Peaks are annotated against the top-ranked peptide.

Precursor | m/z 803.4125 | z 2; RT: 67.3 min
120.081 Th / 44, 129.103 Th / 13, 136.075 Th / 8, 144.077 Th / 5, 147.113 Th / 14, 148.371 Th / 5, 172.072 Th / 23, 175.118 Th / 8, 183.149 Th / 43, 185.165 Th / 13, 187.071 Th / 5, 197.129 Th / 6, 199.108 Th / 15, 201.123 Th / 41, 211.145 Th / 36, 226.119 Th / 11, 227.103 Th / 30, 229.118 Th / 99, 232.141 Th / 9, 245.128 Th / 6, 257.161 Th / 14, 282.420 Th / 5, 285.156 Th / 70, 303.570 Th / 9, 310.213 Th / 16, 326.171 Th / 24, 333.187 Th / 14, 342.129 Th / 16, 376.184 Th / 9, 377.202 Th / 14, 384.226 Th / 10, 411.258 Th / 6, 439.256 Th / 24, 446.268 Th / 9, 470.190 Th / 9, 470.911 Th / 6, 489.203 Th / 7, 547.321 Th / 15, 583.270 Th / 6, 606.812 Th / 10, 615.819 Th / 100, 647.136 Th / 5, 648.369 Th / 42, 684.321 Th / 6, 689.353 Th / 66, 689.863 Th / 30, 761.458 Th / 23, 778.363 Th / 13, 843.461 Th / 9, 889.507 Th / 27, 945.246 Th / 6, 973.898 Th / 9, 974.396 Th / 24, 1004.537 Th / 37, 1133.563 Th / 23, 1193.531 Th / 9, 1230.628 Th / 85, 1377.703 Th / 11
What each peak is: y(1) +R at 175.118 | y(2) +G at 232.141 | y(3) +T at 333.187 | y(4) +L at 446.268 | y(5) +T at 547.321 | y(6) +T at 648.369 | y(7) +L at 761.458 | y(8) +Q at 889.507 | y(9) +D at 1004.537 | y(10) +Q[+0.9840] at 1133.563 | y(11) +P at 1230.628 | y(11)^2 at 615.819 | y(12) +F at 1377.703 | y(12)^2 at 689.353 | b(2) +VE at 229.118 | b(3) +F at 376.184 | y(11)-H2O^2 at 606.812 | a(2) at 201.123 | int. PQ[+0.9840]-CO at 199.108 | int. PQ[+0.9840] at 227.103 | int. FP at 245.128 | int. PQ[+0.9840]D at 342.129 | int. PQ[+0.9840]DQ at 470.190 | int. PQ[+0.9840]DQL at 583.270 | int. PQ[+0.9840]DQLT at 684.321 | imm. F at 120.081
Assignment: VEFPQ[+0.9840]DQLTTLTGR, probability 0.99
Modifications: deamidation on Q5; Monoisotopic mass: 1604.8046 Da; Mass error: +3.6 ppm; Share of listed intensity explained: 61%; Bond coverage: 12 of 13; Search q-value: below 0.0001; From protein: Malate dehydrogenase, mitochondrial (MDH2, Q32LG3); Protein positions: 216-229; Organism: Bos taurus; Observed mass: 1604.810 Da; Residues the ladder does not order: V1-E2

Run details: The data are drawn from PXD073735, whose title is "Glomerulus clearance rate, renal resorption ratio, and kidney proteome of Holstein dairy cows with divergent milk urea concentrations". The biological source of the sample is Bos taurus. Experimental condition: strain: German Holstein; material: kidney cortex and medulla; medium: total mixed ration, 15% crude protein. Protein digestion was performed with trypsin. MS/MS acquired on Q Exactive HF.